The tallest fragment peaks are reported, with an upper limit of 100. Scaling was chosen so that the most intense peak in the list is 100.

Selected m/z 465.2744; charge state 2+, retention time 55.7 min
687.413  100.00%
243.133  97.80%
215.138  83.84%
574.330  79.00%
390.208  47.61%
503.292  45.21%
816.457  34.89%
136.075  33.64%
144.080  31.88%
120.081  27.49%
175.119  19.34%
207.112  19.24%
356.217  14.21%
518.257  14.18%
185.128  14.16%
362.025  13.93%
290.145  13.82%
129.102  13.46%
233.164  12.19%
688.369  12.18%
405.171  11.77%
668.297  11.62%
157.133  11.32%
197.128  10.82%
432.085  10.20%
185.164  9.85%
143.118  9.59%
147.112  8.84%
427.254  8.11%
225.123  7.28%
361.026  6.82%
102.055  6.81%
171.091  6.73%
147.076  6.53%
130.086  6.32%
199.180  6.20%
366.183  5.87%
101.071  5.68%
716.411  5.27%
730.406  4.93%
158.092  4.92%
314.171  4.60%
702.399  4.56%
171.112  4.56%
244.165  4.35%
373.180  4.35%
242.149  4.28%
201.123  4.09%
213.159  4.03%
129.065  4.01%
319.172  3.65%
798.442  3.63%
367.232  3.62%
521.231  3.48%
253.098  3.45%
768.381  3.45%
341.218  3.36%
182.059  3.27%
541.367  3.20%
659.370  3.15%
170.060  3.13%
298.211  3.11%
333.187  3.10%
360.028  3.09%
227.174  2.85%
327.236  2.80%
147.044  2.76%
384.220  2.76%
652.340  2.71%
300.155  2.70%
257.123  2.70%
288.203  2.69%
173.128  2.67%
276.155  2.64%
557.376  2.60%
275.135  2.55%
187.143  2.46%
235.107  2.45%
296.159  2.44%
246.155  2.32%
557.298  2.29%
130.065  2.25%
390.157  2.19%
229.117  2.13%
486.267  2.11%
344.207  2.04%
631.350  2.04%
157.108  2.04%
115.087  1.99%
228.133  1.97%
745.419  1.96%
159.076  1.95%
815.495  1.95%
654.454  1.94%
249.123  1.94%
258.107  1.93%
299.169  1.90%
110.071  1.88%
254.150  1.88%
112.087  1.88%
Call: IEIAIGSAR
Certainty: 99%
Modified residues: none
Chemical formula: C40H72N12O13
Calculated mass: 928.5342 Da
Matched intensity: 59%
Bond coverage: 8 of 8
Protein: Protein kinase domain-containing protein (AXG93_2865s1050, A0A176W6P8)
Organism: Marchantia polymorpha
Assignments:
175.119 y1
246.155 y2
333.187 y3
390.208 y4
503.292 y5
574.330 y6
687.413 y7
344.207 y7++
816.457 y8
243.133 b2
356.217 b3
427.254 b4
157.108 y1-H2O
158.092 y1-NH3
373.180 y4-NH3
486.267 y5-NH3
557.298 y6-NH3
798.442 y8-H2O
225.123 b2-H2O
215.138 a2
143.118 internal IG-CO
157.133 internal IA-CO
159.076 internal SA
171.112 internal IG
185.128 internal IA
242.149 internal AIG
296.159 internal EIA-H2O
298.211 internal IAI
314.171 internal EIA
102.055 imm(E)
112.087 imm(R-NH3)

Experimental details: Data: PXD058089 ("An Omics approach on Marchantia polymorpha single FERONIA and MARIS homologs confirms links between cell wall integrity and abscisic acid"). Taxon: Marchantia polymorpha. Experimental condition: run type: fraction series; material: thallus with rhizoids; pooled conditions: Tak-1, Tak-2, Mpfer-1, Mpmri-1; extract: strong cation exchange fractionation; fraction: SCX fraction 6. Digest: trypsin. The instrument in this experiment was Q Exactive Plus; ions were fragmented by HCD.